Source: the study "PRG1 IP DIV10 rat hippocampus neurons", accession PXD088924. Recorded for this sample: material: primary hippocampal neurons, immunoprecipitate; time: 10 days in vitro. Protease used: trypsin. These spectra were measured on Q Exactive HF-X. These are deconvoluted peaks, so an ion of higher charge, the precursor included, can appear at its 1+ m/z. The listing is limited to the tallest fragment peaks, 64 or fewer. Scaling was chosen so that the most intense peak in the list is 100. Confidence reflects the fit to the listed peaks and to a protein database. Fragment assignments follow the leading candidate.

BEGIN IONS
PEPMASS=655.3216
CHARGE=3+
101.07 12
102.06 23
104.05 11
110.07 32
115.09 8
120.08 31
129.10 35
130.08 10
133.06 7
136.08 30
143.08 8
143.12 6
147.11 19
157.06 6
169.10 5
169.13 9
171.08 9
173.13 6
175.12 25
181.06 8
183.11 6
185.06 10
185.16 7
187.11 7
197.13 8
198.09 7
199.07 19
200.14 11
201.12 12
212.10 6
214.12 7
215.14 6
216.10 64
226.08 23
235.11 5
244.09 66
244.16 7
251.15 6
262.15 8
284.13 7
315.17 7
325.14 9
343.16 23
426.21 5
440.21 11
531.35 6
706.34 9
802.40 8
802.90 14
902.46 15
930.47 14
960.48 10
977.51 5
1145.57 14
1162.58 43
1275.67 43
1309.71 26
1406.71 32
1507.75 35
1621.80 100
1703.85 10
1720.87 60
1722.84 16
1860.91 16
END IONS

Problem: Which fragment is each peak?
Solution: 175.12 y1+ | 262.15 y2+ | 977.51 y8+ | 1162.58 y10+ | 1275.67 y11+ | 1406.71 y12+ | 1507.75 y13+ | 1621.80 y14+ | 1720.87 y15+ | 244.09 b2+ | 343.16 b3+ | 960.48 y8-NH3+ | 802.40 y14-H2O++ | 802.90 y14-NH3++ | 1703.85 y15-NH3+ | 226.08 b2-H2O+ | 216.10 a2+ | 315.17 a3+ | 214.12 VN internal | 101.07 Imm-Q | 102.06 Imm-E | 104.05 Imm-M

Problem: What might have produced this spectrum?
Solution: NEVNTMLGQSTEELRSR
Confidence: 99%

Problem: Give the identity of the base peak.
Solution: The ion at m/z 1621.80 is y14+, corresponding to the last 14 residues (NTMLGQSTEELRSR), charge 1+.